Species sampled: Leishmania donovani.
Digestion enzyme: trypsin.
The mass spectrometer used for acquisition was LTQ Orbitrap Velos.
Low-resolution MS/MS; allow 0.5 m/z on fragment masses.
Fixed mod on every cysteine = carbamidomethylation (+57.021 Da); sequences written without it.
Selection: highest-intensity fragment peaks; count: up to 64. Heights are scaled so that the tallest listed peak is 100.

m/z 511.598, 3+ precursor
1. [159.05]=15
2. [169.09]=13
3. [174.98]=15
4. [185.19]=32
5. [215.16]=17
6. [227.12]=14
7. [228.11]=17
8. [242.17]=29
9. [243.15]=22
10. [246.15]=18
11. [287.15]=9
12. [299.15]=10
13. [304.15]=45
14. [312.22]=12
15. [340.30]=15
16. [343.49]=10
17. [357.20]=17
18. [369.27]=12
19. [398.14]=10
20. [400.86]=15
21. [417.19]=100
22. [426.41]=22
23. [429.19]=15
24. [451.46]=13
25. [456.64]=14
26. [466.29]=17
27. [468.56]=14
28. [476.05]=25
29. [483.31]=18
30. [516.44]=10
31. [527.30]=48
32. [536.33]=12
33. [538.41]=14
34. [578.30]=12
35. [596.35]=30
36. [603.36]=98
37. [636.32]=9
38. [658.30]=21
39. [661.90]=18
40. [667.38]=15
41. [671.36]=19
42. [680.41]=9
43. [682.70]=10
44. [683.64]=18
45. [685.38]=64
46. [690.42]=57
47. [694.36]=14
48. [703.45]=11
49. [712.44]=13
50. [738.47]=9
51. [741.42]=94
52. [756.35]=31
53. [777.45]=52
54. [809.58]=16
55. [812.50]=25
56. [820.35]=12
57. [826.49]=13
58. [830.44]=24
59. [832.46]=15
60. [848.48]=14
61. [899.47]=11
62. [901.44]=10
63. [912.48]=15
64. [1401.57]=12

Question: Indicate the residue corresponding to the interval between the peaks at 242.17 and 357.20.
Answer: They sit 115.03 apart, and that matches aspartate (D) (residue mass 115.03).

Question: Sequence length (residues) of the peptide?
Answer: 14 amino acid residues.

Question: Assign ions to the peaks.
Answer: 159.05 imm(W), 242.17 b2, 287.15 y2-NH3, 304.15 y2, 343.49 b7(2+), 357.20 b3, 417.19 y3, 527.30 b5, 596.35 b6-H2O, 603.36 y4, 667.38 b7-H2O, 685.38 b7, 690.42 y5, 756.35 b8, 777.45 y6, 830.44 y7-H2O, 848.48 y7, 901.44 y8-H2O, 912.48 b10-H2O

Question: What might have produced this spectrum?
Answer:
* IQDAVSAASSWLER (99%)

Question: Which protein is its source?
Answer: Heat shock 70 kDa protein (CGC20_5105, A0A3S7WZX1), residues 571 to 584.